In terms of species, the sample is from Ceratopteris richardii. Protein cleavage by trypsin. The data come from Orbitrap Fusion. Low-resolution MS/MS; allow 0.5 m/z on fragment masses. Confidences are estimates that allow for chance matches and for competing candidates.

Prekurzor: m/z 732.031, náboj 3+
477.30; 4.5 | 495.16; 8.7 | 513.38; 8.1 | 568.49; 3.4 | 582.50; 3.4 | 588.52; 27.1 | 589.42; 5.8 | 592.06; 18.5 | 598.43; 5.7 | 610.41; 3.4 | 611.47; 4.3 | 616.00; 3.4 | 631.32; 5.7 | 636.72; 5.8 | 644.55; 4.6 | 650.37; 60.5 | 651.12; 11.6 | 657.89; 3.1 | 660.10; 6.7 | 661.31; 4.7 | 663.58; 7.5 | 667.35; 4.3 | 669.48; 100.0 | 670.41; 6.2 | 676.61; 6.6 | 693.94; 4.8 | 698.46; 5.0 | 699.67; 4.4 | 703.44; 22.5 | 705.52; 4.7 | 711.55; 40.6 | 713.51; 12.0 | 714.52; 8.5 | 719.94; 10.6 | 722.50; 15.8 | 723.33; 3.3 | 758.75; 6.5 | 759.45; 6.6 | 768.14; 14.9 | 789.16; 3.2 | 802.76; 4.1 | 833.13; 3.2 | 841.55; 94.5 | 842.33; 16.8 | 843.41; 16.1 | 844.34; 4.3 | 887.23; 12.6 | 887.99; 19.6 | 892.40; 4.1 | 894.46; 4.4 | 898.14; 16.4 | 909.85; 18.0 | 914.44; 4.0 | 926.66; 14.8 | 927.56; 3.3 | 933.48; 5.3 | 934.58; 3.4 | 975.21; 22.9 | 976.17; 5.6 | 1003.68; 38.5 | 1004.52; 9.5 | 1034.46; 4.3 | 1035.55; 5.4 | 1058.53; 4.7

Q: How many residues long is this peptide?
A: Length: 22 residues.

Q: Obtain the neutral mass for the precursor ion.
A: 2193.071 Da = 3 × (m/z − 1.00728).

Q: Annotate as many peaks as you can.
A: 631.32 -> y_6 | 914.44 -> y_9 | 1058.53 -> y_11 | 598.43 -> y_12++ | 703.44 -> y_14++ | 768.14 -> y_15++ | 841.55 -> y_16++ | 898.14 -> y_17++ | 926.66 -> y_18++ | 975.21 -> y_19++ | 650.37 -> y_19+++ | 1003.68 -> y_20++ | 669.48 -> y_20+++ | 513.38 -> b_6 | 495.16 -> b_6-H2O | 588.52 -> b_12-H2O++

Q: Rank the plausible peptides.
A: TSGPGLFEPIHGSAPDIAGQDK (confidence 99%)

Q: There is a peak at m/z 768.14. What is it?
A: Peak at m/z 768.14, assigned y_15++: the last 15 residues (EPIHGSAPDIAGQDK), charge 2+.

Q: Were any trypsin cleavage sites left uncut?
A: Zero.

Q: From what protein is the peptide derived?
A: 3-isopropylmalate dehydrogenase (KP509_37G068000, A0A8T2Q8P5), residues 335 to 356.